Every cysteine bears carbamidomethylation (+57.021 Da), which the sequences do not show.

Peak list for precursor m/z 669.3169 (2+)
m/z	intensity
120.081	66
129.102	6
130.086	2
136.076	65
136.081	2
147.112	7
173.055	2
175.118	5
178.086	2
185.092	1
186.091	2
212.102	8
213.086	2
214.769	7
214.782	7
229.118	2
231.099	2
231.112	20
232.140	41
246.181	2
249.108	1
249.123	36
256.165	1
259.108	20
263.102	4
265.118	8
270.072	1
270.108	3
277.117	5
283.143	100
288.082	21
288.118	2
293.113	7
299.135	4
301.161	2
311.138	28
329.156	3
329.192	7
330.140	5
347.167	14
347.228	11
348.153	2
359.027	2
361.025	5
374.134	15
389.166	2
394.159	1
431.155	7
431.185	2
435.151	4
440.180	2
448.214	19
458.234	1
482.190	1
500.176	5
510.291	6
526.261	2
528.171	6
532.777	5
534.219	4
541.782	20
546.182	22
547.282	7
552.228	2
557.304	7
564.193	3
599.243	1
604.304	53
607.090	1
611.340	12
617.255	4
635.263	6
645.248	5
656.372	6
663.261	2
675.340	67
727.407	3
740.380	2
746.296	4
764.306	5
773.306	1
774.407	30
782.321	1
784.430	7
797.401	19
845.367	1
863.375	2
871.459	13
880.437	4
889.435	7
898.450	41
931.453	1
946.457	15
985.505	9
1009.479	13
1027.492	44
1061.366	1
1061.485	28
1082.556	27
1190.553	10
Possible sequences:
1) FYETGETYTVK	0.99
Modifications: none | Formula: C62H88N12O21 | Theoretical neutral mass: 1336.6187 Da | Precursor error: +0.4 ppm | Measured neutral mass: 1336.619 Da | Order taken from the database: none
Fragment matches:
mz,ion
283.14,a2
120.08,Imm-F
136.08,Imm-Y
1027.49,y9
898.45,y8
311.14,b2
797.40,y7
1009.48,y9-18
611.34,y5
347.23,y3
1190.55,y10
147.11,y1
510.29,y4
129.10,y1-18
880.44,y8-18
270.11,int. ETG-18
440.18,b3
740.38,y6
246.18,y2
288.12,int. ETG
389.17,int. TGET
130.09,y1-17
394.16,int. YET

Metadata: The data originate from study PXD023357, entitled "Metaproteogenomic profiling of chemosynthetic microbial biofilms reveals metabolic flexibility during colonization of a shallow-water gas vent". The sample: organism: microbial mat metagenome (Epsilon- and Gammaproteobacteria); material: filamentous microbial biofilm; setting: shallow-water marine gas vent, about 3 m depth; extract: total protein, Laemmli buffer and urea, in-gel trypsin digest; method: label-free nanoLC-MS/MS, C18, Q Exactive HF, data-dependent acquisition. The protease used was trypsin.